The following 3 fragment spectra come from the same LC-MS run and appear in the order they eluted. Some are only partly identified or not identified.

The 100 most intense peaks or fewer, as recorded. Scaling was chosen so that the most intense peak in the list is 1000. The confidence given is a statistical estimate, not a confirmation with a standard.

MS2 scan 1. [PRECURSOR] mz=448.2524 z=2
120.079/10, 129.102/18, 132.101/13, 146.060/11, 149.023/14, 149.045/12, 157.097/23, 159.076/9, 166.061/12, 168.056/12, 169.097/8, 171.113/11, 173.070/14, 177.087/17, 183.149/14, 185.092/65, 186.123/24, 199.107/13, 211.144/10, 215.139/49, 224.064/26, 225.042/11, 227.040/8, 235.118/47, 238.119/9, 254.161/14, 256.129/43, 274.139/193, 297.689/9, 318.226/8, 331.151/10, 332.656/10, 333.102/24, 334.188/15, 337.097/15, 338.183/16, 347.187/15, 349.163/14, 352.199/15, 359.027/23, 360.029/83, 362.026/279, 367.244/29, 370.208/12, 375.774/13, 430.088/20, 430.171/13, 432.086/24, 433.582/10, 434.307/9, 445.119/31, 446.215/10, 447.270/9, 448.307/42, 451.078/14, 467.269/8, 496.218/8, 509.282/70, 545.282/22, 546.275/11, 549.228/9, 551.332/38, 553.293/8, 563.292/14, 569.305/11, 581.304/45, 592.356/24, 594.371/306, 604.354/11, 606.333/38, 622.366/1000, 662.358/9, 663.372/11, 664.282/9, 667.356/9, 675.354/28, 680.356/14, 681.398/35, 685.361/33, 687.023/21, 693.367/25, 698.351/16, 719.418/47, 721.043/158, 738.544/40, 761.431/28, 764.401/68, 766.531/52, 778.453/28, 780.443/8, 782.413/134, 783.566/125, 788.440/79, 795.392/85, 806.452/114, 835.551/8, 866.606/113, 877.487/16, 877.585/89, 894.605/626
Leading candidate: LPRPSAPSA - 98%
Fragment ions:
- y2+, 177.087
- y3+, 274.139
- y7+, 685.361
- y8+, 782.413
- b2+, 211.144
- b3+, 367.244
- b5+, 551.332
- b6+, 622.366
- b7+, 719.418
- b8+, 806.452
- y2-H2O+, 159.076
- y3-H2O+, 256.129
- y7-H2O+, 667.356
- y8-H2O+, 764.401
- b6-H2O+, 604.354
- b8-H2O+, 788.440
- a2+, 183.149
- a6+, 594.371
- a8+, 778.453
- internal-PRPSA, 509.282
- internal-PRPSAP, 606.333

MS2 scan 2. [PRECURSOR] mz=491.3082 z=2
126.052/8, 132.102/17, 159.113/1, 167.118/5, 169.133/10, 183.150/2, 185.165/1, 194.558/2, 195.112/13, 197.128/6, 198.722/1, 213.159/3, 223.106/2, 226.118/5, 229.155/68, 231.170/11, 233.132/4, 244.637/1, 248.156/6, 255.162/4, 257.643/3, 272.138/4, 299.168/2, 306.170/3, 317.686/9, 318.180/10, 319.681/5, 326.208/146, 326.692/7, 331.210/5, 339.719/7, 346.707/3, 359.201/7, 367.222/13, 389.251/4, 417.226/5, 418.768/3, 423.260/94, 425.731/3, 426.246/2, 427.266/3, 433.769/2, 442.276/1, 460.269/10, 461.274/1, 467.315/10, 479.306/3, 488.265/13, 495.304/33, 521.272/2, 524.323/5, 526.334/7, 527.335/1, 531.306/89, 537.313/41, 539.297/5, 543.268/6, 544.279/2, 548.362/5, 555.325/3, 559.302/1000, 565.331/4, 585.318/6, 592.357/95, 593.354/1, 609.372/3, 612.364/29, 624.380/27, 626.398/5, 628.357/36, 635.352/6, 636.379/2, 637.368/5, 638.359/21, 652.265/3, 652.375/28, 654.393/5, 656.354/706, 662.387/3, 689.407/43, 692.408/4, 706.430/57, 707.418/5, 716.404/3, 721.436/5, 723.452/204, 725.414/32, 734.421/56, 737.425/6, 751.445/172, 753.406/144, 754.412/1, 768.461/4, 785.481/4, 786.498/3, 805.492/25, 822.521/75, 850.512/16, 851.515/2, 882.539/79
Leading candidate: VPQKANLVL - 85%
Fragment ions:
- y1+, 132.102
- y2+, 231.170
- y7+, 785.481
- y8+, 882.539
- b2+, 197.128
- b5+, 524.323
- b6+, 638.359
- b6++, 319.681
- b7+, 751.445
- b8+, 850.512
- y2-H2O+, 213.159
- y7-NH3+, 768.461
- b7-NH3+, 734.421
- b7-H2O++, 367.222
- a2+, 169.133
- a7+, 723.452
- a8+, 822.521
- b8+ isotope, 851.515

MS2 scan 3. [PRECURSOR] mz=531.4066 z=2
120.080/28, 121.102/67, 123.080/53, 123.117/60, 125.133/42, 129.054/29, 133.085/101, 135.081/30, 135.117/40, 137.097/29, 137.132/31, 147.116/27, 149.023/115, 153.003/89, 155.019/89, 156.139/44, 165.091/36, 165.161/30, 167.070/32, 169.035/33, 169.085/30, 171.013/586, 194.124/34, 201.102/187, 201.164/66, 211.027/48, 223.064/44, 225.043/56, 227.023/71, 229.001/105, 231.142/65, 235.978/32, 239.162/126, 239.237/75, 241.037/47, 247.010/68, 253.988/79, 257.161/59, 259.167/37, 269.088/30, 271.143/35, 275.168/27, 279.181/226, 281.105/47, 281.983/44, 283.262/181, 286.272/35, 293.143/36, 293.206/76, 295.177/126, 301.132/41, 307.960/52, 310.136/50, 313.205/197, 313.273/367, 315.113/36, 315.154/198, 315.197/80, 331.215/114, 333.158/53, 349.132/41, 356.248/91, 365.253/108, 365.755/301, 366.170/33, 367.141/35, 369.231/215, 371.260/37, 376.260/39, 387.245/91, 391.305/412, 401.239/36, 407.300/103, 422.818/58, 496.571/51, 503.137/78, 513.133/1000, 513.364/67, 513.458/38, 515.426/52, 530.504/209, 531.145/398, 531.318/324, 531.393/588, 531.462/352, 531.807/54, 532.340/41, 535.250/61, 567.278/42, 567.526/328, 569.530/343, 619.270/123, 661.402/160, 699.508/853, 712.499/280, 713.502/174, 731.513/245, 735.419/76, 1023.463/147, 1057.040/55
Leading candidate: not identified

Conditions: The sample comes from Homo sapiens. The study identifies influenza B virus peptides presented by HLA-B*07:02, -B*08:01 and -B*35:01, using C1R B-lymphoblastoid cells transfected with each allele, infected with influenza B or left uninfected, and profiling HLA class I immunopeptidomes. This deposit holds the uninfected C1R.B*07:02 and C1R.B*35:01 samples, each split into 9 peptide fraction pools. Sample conditions: strain: C1R.B*07:02; material: B-lymphoblastoid cells; genotype: transfected with HLA-B*07:02; treatment: uninfected; extract: HLA class I peptides immunopurified with W6/32 antibody; fraction: pool 7. The peptides were measured without protease digestion. MS instrument: Q Exactive.